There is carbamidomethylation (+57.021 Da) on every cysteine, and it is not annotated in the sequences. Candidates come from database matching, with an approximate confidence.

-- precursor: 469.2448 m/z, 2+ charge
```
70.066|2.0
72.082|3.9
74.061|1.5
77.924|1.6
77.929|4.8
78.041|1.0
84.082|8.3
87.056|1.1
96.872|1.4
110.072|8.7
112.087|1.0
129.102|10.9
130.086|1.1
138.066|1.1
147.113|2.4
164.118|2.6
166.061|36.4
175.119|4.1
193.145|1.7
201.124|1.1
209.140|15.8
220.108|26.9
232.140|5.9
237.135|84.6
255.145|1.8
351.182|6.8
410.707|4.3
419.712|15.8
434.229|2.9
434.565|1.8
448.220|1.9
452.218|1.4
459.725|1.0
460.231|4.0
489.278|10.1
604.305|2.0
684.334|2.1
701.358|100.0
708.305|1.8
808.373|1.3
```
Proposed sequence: VHPDKEGR
Confidence: almost certain
PTMs: none | Monoisotopic mass: 936.4777 Da | Intensity explained: 71% | Backbone bonds with an ion: 6 of 7 | Precursor neutral mass: 936.475 Da | Order taken from the database: K5-E6
Assignments: immonium P = 70.07, immonium V = 72.08, immonium K-17 = 84.08, immonium H = 110.07, immonium R-17 = 112.09, y_1 = 175.12, a_2 = 209.14, y_2 = 232.14, b_2 = 237.14, y_6^2+ = 351.18, y_7-18^2+ = 410.71, y_7^2+ = 419.71, y_4 = 489.28, y_5 = 604.31, y_6-17 = 684.33, y_6 = 701.36

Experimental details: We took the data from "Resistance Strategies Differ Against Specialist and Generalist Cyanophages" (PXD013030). Sample details: organism: Synechococcus; treatment: cyanophage infection. Digest: trypsin. MS/MS on Q Exactive, fragmentation by HCD.